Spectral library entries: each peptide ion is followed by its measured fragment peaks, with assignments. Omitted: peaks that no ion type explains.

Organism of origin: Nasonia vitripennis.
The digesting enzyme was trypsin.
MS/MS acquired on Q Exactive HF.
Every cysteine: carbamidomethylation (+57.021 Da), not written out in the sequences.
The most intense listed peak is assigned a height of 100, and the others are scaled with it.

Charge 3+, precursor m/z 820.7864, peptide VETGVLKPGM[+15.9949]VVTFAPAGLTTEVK
201.123	19	a2
221.128	5	internal-TF-CO
229.118	26	b2
242.186	6	internal-LK
246.181	3	y2
249.123	5	internal-TF
258.144	7	internal-TGV
302.116	4	internal-PGM[+15.9949]
330.166	4	b3
369.176	4	b4-H2O
371.230	4	internal-TGVL
387.188	5	b4
401.182	5	internal-PGM[+15.9949]V
430.211	3	internal-KPGM[+15.9949]
458.260	24	y9 2+
468.243	3	b5-H2O
476.271	3	y4
486.253	8	b5
500.254	8	internal-PGM[+15.9949]VV
555.302	3	b11-H2O 2+
577.316	6	y5
581.328	4	b6-H2O
599.338	7	b6
655.359	6	b13-H2O 2+
727.428	4	b7
747.423	13	y7
818.460	9	y8
899.506	5	y18-CH4SO 2+
915.512	100	y9
931.504	3	y18 2+
986.549	25	y10
1028.542	5	b10
1116.618	6	y22 2+
1117.114	9	y22 2+ isotope
1127.618	6	b11
1133.617	15	y11
1226.679	5	b12
1234.664	26	y12
1310.710	3	b13-NH3
1333.737	4	y13
1545.836	3	b15
1733.910	4	y17
Posterior probability: 99%

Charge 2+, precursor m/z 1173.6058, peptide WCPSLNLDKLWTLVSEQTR
175.119	7	y1
228.135	5	internal-LN
319.122	12	a2
347.118	28	b2
404.226	8	y3
412.218	8	internal-PSLN
525.304	6	internal-PSLNL
620.299	27	y5
640.331	14	internal-PSLNLD
719.369	13	y6
832.454	14	y7
933.500	27	y8
991.549	9	y17-H2O 2+
992.035	17	y17-NH3 2+
1000.543	100	y17 2+
1072.052	6	y18-NH3 2+
1080.548	15	y18 2+
1114.553	12	b9
1119.587	55	y9
1165.100	25	precursor-NH3 2+
1209.606	6	b10-H2O
1227.621	12	b10
1232.677	39	y10
1360.757	25	y11
1475.784	27	y12
1588.866	14	y13
1702.919	23	y14
1903.044	6	y16
2000.086	39	y17
Posterior probability: 90%

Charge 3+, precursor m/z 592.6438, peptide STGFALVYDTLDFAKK
129.102	71	y1-H2O
130.086	17	y1-NH3
136.075	79	immonium Y
147.112	40	y1
161.092	75	a2
171.076	23	b2-H2O
189.086	42	b2
228.098	23	b3-H2O
275.208	12	y2
276.133	70	internal-GFA
346.244	10	y3
361.222	10	y6 2+
389.214	21	internal-GFAL
493.310	22	y4
600.313	12	y10 2+
608.342	21	y5
656.860	10	y11 2+
692.380	14	y12 2+
721.422	14	y6
822.465	31	y7
937.497	47	y8
1100.560	100	y9
1199.633	41	y10
Posterior probability: 99%

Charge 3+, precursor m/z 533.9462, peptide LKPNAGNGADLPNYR
129.066	2	internal-AG
136.075	6	immonium Y
172.071	2	internal-GN
175.119	8	y1
212.103	9	internal-PN
242.185	8	b2
244.093	2	internal-GAD
275.142	23	y4 2+
283.140	4	internal-PNA
321.154	2	y2-NH3
331.682	2	y5 2+
338.182	3	y2
376.704	2	b8 2+
452.226	10	y3
454.205	3	internal-PNAGN
469.737	2	b10 2+
511.222	4	internal-PNAGNG
532.250	5	y4-NH3
549.277	100	y4
662.363	18	y5
670.824	2	y13-H2O 2+
735.374	3	b8-NH3
752.406	6	b8
777.387	26	y6
823.444	2	b9
848.428	2	y7
905.445	3	y8
920.449	2	b10-H2O
921.446	6	b10-NH3
938.467	22	b10
Posterior probability: 98%

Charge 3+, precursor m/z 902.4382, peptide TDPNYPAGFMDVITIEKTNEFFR
212.103	68	internal-PN
217.082	6	b2
226.118	5	internal-PAG
373.186	7	internal-PAGF
375.166	31	internal-PNY
428.174	8	b4
591.240	22	b5
619.255	16	internal-PAGFMD
642.833	4	y10 2+
712.337	5	y5
813.388	14	y6
830.411	8	y21 3+
871.939	6	y14 2+
941.484	14	y7
973.986	11	y16 2+
1009.509	18	y17 2+
1049.018	4	y18-H2O 2+
1049.524	8	y18-NH3 2+
1058.032	100	y18 2+
1070.525	26	y8
1139.568	22	y19 2+
1183.608	13	y9
1196.574	5	y20 2+
1284.659	33	y10
1397.739	23	y11
1496.814	9	y12
1611.833	10	y13
1742.865	7	y14
Posterior probability: 99%